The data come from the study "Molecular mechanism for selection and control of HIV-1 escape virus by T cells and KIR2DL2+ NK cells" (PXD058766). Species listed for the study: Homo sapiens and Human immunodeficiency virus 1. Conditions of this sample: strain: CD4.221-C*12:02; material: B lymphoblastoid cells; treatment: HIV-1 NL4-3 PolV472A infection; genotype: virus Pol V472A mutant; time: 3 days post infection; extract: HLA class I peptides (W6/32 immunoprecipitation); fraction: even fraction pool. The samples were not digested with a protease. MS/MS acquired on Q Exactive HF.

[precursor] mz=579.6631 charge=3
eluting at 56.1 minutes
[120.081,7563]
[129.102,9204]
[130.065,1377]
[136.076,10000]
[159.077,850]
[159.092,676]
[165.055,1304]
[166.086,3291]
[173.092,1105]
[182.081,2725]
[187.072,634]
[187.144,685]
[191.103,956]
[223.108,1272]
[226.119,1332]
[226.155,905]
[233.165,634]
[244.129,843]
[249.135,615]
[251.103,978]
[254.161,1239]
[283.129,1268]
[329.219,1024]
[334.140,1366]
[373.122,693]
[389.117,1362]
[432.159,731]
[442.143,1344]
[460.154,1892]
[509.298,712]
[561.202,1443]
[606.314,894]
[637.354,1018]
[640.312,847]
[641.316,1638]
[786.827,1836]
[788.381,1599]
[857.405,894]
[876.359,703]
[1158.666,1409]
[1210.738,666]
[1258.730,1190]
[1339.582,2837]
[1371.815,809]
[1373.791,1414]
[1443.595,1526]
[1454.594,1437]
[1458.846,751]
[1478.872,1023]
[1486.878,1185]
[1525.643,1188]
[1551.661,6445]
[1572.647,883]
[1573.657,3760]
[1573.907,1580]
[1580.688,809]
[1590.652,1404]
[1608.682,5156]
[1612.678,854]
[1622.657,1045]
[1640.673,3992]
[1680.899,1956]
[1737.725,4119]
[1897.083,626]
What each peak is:
ion	m/z
y10	1210.74
y11 +Y	1373.79
y12 +I	1486.88
y13 +S	1573.91
b2 +YS	251.10
a2	223.11
Y immonium	136.08
Possible identities:
- YSIYVYKVLKQVHP (low)